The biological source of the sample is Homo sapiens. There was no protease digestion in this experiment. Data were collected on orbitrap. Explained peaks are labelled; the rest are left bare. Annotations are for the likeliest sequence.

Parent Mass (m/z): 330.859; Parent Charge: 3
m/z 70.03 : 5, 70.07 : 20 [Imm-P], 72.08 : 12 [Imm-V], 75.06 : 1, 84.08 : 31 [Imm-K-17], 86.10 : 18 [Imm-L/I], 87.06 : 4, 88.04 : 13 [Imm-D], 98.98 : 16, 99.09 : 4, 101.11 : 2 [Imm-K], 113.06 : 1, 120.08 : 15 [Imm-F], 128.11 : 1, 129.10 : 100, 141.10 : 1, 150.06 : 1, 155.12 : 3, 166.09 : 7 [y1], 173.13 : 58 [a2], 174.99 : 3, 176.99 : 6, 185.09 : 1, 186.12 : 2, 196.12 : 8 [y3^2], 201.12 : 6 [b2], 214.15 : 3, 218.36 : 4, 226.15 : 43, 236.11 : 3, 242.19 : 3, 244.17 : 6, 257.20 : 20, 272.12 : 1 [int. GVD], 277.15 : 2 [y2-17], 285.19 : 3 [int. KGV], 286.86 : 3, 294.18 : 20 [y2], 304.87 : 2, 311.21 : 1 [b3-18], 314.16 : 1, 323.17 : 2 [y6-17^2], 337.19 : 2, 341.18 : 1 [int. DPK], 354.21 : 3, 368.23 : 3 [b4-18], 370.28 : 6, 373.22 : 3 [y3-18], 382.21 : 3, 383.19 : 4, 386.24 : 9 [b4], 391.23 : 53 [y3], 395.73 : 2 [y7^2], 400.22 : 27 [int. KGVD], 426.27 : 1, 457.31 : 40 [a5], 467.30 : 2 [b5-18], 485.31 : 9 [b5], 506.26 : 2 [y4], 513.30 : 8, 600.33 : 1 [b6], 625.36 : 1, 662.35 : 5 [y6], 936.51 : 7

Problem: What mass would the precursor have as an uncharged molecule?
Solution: It comes to 989.555 Da, via (m/z − 1.00728) × 3.

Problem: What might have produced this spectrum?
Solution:
1) SLKGVDPKF (almost certain)

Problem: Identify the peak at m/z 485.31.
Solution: The ion observed at m/z 485.31 is b5. It represents the first 5 residues (SLKGV), charge 1+.